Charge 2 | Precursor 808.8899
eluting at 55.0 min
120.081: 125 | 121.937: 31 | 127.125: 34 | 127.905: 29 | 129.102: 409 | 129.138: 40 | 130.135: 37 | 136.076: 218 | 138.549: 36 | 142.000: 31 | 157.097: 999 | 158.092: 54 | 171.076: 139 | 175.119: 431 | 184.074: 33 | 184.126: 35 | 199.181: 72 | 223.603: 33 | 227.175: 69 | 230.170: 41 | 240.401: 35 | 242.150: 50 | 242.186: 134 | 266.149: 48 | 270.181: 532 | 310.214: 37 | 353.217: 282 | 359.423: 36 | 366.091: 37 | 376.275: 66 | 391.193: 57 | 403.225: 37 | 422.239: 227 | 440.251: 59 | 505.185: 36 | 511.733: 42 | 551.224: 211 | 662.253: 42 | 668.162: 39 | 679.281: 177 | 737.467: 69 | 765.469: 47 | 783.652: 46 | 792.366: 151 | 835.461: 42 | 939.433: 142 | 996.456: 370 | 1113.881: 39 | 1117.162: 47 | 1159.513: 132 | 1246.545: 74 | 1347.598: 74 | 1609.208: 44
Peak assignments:
m/z 175.119: y(1) +R
m/z 391.193: y(3) +SE
m/z 551.224: y(4) +C[Carbamidomethyl]
m/z 679.281: y(5) +Q
m/z 792.366: y(6) +I
m/z 939.433: y(7) +F
m/z 996.456: y(8) +G
m/z 1159.513: y(9) +Y
m/z 1246.545: y(10) +S
m/z 1347.598: y(11) +T
m/z 157.097: b(1) +[Carbamyl]-L
m/z 270.181: b(2) +L
m/z 158.092: y(1)-NH3
m/z 662.253: y(5)-NH3
m/z 353.217: b(3)-H2O
m/z 440.251: b(4)-H2O
m/z 129.102: a(1)
m/z 242.186: a(2)
m/z 242.150: internal IQ
m/z 120.081: F immonium
m/z 136.076: Y immonium
Possible sequences: {"[Carbamyl]-LLTSYGFIQC[Carbamidomethyl]SER": "99%"}
Mods: carbamylation on the N-terminus and carbamidomethylation on C10
Formula: C70H109N19O23S
Mass error: -0.7 ppm
Bond coverage: 11 of 12
Taxon: Homo sapiens
Order taken from the database: S11-E12

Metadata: Species of origin: Homo sapiens. Proteins were cut into peptides with trypsin. Precursors were fragmented using HCD.